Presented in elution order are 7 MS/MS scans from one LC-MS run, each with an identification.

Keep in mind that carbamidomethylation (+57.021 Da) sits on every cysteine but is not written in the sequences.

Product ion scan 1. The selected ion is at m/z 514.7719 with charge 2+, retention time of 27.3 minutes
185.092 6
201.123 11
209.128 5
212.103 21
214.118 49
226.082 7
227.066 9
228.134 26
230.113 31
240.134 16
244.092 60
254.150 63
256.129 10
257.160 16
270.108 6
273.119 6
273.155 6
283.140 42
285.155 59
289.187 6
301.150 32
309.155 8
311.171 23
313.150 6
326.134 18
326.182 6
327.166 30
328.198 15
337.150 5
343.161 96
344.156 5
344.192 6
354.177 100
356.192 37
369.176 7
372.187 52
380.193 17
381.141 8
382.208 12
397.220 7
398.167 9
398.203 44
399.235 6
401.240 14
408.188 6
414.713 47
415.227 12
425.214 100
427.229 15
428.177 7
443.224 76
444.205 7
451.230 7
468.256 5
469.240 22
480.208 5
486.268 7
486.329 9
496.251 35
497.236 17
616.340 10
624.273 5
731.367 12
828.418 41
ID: TVPDQLEAR - highly likely
PTMs: none
Calculated monoisotopic mass: 1027.5298 Da
Peak annotations: 201.123 b2, 414.713 y7^2, 616.340 y5, 731.367 y6, 828.418 y7

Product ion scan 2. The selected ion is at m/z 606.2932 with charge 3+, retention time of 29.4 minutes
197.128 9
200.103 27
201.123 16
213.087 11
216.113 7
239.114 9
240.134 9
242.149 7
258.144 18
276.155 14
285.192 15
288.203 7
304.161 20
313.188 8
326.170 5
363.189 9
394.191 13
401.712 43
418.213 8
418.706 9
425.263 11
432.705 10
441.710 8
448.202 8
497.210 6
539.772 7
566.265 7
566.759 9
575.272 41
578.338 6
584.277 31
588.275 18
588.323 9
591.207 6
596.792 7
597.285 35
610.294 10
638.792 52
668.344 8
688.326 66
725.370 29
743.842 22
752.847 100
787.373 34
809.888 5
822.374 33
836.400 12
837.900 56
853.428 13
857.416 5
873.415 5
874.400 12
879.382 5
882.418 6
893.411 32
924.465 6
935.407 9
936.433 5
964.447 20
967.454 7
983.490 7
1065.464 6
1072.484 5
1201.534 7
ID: AAGLEVTEEDVRGGEER - almost certain
PTMs: none
Calculated monoisotopic mass: 1815.8599 Da
Peak annotations: 200.103 b3, 242.149 internal AGL, 285.192 a4, 304.161 y2, 313.188 b4, 401.712 y7^2, 638.792 y11^2, 688.326 y12^2, 743.842 y13-H2O^2, 752.847 y13^2, 837.900 y15^2, 873.415 y16^2, 882.418 b9-H2O

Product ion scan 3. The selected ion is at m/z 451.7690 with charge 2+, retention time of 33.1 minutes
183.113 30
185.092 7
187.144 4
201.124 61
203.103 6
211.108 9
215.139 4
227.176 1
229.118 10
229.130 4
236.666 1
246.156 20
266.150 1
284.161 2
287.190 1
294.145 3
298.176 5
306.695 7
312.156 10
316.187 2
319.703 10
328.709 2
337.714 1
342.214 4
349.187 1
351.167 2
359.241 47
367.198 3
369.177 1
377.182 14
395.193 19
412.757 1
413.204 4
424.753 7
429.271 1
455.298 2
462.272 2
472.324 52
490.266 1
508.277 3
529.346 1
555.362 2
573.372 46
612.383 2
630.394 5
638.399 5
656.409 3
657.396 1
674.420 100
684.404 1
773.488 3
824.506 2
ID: EVTTLLAR - almost certain
PTMs: none
Calculated monoisotopic mass: 901.5233 Da
Peak annotations: 185.092 internal TT-H2O, 187.144 internal TL-CO, 201.124 a2, 203.103 internal TT, 211.108 b2-H2O, 215.139 internal TL, 227.176 internal LL, 229.118 b2, 229.130 y2-NH3, 236.666 y4^2, 246.156 y2, 287.190 y5^2, 298.176 internal TTL-H2O, 312.156 b3-H2O, 316.187 internal TTL, 328.709 y6-H2O^2, 337.714 y6^2, 342.214 y3-NH3, 359.241 y3, 413.204 b4-H2O, 429.271 internal TTLL, 455.298 y4-NH3, 472.324 y4, 555.362 y5-H2O, 573.372 y5, 656.409 y6-H2O, 657.396 y6-NH3, 674.420 y6, 773.488 y7

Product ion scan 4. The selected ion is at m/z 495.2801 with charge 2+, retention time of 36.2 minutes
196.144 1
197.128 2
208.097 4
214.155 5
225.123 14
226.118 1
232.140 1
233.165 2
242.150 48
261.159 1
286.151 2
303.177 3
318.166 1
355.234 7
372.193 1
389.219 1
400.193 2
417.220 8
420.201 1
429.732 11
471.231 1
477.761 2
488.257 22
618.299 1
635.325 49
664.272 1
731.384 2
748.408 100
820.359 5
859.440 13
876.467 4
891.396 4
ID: LQLFANAGR - almost certain
PTMs: none
Calculated monoisotopic mass: 988.5454 Da
Peak annotations: 214.155 a2, 225.123 b2-NH3, 232.140 y2, 233.165 internal LF-CO, 242.150 b2, 261.159 internal LF, 286.151 y3-NH3, 303.177 y3, 318.166 y6^2, 355.234 b3, 389.219 internal QLF, 400.193 y4-NH3, 417.220 y4, 471.231 y5-NH3, 488.257 y5, 618.299 y6-NH3, 635.325 y6, 731.384 y7-NH3, 748.408 y7, 859.440 y8-NH3, 876.467 y8

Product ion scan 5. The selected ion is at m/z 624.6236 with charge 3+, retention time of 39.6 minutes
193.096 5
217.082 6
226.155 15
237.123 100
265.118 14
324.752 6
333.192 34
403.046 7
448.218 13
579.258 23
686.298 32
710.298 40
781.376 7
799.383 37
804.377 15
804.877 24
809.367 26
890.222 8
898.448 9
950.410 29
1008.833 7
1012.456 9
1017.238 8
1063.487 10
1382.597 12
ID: TYPKTEDDIVMMDWK - almost certain
PTMs: none
Calculated monoisotopic mass: 1870.8481 Da
Peak annotations: 226.155 internal PK, 237.123 a2, 265.118 b2, 333.192 y2, 448.218 y3, 579.258 y4, 686.298 internal PKTEDD, 710.298 y5, 804.377 y13^2, 804.877 y13^2 M+1, 809.367 y6, 950.410 b8, 1063.487 b9, 1382.597 y11

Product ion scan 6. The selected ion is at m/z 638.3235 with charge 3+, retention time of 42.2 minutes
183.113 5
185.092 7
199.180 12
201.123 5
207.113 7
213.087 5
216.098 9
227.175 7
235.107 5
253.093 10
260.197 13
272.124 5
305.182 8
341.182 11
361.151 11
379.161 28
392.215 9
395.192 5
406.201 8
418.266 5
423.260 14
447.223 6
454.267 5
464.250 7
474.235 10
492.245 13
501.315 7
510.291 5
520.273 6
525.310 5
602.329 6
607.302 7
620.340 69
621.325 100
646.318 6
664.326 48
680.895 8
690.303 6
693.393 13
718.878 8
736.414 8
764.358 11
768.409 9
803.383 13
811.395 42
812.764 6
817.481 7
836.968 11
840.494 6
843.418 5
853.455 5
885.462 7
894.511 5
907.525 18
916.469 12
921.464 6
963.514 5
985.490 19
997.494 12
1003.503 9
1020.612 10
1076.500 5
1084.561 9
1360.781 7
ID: AGFNYHLISVFGSQSTGK - almost certain
PTMs: none
Calculated monoisotopic mass: 1911.9479 Da
Peak annotations: 305.182 y3, 392.215 y4, 406.201 y8^2, 447.223 y9-NH3^2, 520.273 y5, 607.302 y6, 646.318 y7-H2O, 664.326 y7, 690.303 b6, 803.383 b7, 811.395 y8, 916.469 b8, 921.464 y17^2, 985.490 b9-H2O, 997.494 y10, 1003.503 b9, 1084.561 b10-H2O

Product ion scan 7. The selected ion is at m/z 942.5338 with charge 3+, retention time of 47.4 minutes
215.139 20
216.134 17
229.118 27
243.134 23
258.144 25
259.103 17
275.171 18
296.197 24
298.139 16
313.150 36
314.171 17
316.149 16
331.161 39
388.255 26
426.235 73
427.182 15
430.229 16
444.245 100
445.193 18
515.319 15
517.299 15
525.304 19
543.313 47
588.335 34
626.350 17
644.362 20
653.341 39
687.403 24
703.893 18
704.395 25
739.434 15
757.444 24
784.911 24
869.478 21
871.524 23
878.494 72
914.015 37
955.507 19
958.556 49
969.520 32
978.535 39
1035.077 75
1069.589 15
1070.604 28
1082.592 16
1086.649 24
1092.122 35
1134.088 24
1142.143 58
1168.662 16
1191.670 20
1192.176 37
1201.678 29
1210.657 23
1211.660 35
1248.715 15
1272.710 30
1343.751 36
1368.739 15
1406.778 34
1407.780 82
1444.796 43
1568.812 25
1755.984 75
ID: DSKLVTILEAPTLTAADKSAIVAELQK - almost certain
PTMs: none
Calculated monoisotopic mass: 2824.5797 Da
Peak annotations: 215.139 internal TI, 216.134 internal SK, 243.134 internal LE, 258.144 y2-NH3, 275.171 y2, 298.139 internal EAP, 313.150 b3-H2O, 314.171 b6-NH3^2, 331.161 b3, 388.255 y3, 426.235 b4-H2O, 444.245 b4, 515.319 a5, 517.299 y4, 525.304 b5-H2O, 543.313 b5, 588.335 y5, 626.350 b6-H2O, 644.362 b6, 687.403 y6, 739.434 b7-H2O, 757.444 b7, 871.524 y8, 878.494 y17^2, 914.015 y18^2, 958.556 y9, 969.520 b19-NH3^2, 978.535 y19^2, 1035.077 y20^2, 1070.604 b10, 1086.649 y10, 1142.143 y22^2, 1191.670 y23^2, 1192.176 y23^2 M+1, 1201.678 y11, 1210.657 b24-H2O^2, 1272.710 y12, 1343.751 y13, 1444.796 y14, 1755.984 y17

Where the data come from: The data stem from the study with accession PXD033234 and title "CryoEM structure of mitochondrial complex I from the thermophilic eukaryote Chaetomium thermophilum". Derived from Thermochaetoides thermophila. Mitochondrial complex I was purified from the thermophilic fungus Chaetomium thermophilum for a cryo-EM structure study. A single proteomic run checks the protein composition of the purified complex. Experimental condition: material: purified mitochondrial complex I. The proteins were cleaved with trypsin. Recorded with HCD fragmentation (instrument: Orbitrap Fusion Lumos).